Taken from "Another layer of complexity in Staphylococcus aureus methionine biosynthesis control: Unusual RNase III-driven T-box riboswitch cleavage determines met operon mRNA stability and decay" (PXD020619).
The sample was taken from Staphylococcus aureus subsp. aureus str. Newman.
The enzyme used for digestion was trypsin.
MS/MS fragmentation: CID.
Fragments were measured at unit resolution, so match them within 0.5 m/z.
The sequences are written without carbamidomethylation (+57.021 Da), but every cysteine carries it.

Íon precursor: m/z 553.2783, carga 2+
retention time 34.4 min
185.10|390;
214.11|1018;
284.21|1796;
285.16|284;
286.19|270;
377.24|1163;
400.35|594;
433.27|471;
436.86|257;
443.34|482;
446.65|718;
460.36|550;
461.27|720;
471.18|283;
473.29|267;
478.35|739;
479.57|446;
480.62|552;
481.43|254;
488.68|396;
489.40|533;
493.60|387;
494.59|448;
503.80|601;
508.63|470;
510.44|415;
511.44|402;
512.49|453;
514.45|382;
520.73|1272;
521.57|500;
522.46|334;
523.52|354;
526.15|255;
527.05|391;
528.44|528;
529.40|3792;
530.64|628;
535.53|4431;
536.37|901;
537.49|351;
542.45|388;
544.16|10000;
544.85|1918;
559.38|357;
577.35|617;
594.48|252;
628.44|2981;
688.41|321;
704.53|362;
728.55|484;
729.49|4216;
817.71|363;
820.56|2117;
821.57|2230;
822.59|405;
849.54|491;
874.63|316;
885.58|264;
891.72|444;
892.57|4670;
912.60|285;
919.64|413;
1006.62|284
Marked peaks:
400.35  y3
529.40  y4
628.44  y5
729.49  y6
892.57  y7
1006.62  y8
503.80  y8++
214.11  b2
377.24  b3
478.35  b4
577.35  b5
820.56  b7
874.63  y7-H2O
460.36  b4-H2O
461.27  b4-NH3
559.38  b5-H2O
688.41  b6-H2O
544.16  prec-H2O++
First choice: VNYTVENTR[Label:13C(6)15N(4)]
Confidence: 99%
Modifications: a heavy SILAC label on R9
Monoisotopic mass: 1104.5439 Da
Error: -1.7 ppm
Matched intensity: 55%
Bonds covered: 7 of 8
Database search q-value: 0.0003
Protein match: DNA-directed RNA polymerase subunit alpha (rpoA, A6QJ66)
Protein positions: 176-184
Species: Staphylococcus aureus